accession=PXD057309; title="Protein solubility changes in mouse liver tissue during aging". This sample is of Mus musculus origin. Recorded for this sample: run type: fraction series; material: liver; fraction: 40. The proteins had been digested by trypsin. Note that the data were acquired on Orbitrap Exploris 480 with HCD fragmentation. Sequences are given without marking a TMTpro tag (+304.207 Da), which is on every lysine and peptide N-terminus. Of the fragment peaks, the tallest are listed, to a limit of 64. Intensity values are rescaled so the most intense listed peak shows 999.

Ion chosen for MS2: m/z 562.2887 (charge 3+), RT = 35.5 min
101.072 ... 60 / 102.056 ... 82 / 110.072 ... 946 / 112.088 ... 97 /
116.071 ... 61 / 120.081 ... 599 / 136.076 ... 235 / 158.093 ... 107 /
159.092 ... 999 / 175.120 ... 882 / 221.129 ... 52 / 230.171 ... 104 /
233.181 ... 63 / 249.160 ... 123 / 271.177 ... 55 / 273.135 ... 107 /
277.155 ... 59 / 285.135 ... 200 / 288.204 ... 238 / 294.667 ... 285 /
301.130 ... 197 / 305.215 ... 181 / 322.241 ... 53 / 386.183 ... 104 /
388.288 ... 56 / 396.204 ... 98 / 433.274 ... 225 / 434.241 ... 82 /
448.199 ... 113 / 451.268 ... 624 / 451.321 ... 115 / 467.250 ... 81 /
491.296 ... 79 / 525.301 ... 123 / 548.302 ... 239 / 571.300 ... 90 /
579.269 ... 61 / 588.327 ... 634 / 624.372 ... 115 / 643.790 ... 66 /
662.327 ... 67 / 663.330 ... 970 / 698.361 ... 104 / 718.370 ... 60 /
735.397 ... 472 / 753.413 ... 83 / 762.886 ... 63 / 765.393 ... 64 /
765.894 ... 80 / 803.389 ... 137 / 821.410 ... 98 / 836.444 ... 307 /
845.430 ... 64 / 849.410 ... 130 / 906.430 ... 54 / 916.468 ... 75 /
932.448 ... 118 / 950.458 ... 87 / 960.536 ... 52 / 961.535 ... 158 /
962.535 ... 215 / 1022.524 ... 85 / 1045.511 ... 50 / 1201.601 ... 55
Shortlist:
1) QDDWTFHYLR, near certain, 99%
Modifications: only the fixed ones
Molecular formula: C72[13C]7H110N18[15N]2O21
Backbone bonds with an ion: 9 of 9
Protein match: NADH dehydrogenase [ubiquinone] 1 alpha subcomplex subunit 10, mitochondrial (Ndufa10, Q99LC3)
Neutral mass: 1683.844 Da
Residues whose order the peaks leave open: none
Annotated peaks:
101.072 ... 60 [imm(Q)] / 102.056 ... 82 [unassigned] / 110.072 ... 946 [imm(H)] / 112.088 ... 97 [imm(R-NH3)] /
116.071 ... 61 [unassigned] / 120.081 ... 599 [imm(F)] / 136.076 ... 235 [imm(Y)] / 158.093 ... 107 [y1-NH3] /
159.092 ... 999 [imm(W)] / 175.120 ... 882 [y1] / 221.129 ... 52 [unassigned] / 230.171 ... 104 [unassigned] /
233.181 ... 63 [unassigned] / 249.160 ... 123 [YL-CO internal] / 271.177 ... 55 [y2-NH3] / 273.135 ... 107 [HY-CO internal] /
277.155 ... 59 [YL internal] / 285.135 ... 200 [FH internal] / 288.204 ... 238 [y2] / 294.667 ... 285 [y4^2] /
301.130 ... 197 [HY internal] / 305.215 ... 181 [whole tag] / 322.241 ... 53 [unassigned] / 386.183 ... 104 [TFH internal] /
388.288 ... 56 [unassigned] / 396.204 ... 98 [unassigned] / 433.274 ... 225 [b1] / 434.241 ... 82 [y3-NH3] /
448.199 ... 113 [FHY internal] / 451.268 ... 624 [y3] / 451.321 ... 115 [unassigned] / 467.250 ... 81 [unassigned] /
491.296 ... 79 [unassigned] / 525.301 ... 123 [unassigned] / 548.302 ... 239 [b2] / 571.300 ... 90 [y4-NH3] /
579.269 ... 61 [unassigned] / 588.327 ... 634 [y4] / 624.372 ... 115 [unassigned] / 643.790 ... 66 [unassigned] /
662.327 ... 67 [unassigned] / 663.330 ... 970 [b3] / 698.361 ... 104 [unassigned] / 718.370 ... 60 [y5-NH3] /
735.397 ... 472 [y5] / 753.413 ... 83 [unassigned] / 762.886 ... 63 [unassigned] / 765.393 ... 64 [unassigned] /
765.894 ... 80 [unassigned] / 803.389 ... 137 [unassigned] / 821.410 ... 98 [a4] / 836.444 ... 307 [y6] /
845.430 ... 64 [unassigned] / 849.410 ... 130 [b4] / 906.430 ... 54 [unassigned] / 916.468 ... 75 [unassigned] /
932.448 ... 118 [b5-H2O] / 950.458 ... 87 [b5] / 960.536 ... 52 [unassigned] / 961.535 ... 158 [unassigned] /
962.535 ... 215 [unassigned] / 1022.524 ... 85 [y7] / 1045.511 ... 50 [unassigned] / 1201.601 ... 55 [unassigned]